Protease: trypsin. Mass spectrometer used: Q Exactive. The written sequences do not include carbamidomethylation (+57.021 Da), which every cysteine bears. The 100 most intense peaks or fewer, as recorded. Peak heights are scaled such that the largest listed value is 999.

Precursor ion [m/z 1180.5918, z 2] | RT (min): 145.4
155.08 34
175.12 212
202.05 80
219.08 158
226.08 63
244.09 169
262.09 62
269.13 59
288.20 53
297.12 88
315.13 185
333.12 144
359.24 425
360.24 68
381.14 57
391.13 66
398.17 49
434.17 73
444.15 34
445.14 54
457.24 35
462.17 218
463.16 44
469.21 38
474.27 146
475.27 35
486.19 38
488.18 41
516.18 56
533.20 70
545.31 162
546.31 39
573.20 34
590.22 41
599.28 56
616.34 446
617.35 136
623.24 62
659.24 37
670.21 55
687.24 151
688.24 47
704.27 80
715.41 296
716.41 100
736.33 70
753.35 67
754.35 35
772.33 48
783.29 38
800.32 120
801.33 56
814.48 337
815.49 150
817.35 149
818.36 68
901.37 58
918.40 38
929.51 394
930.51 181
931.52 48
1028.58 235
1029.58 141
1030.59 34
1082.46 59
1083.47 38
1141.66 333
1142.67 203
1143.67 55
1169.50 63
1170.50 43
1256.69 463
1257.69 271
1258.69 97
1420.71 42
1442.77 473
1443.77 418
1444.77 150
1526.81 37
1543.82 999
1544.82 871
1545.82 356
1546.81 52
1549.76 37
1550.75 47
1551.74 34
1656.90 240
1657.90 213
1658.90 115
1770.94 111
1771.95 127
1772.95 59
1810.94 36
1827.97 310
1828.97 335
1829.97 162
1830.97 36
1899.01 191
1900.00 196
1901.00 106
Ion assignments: none
Call: no confident match
Neutral mass: 2359.169 Da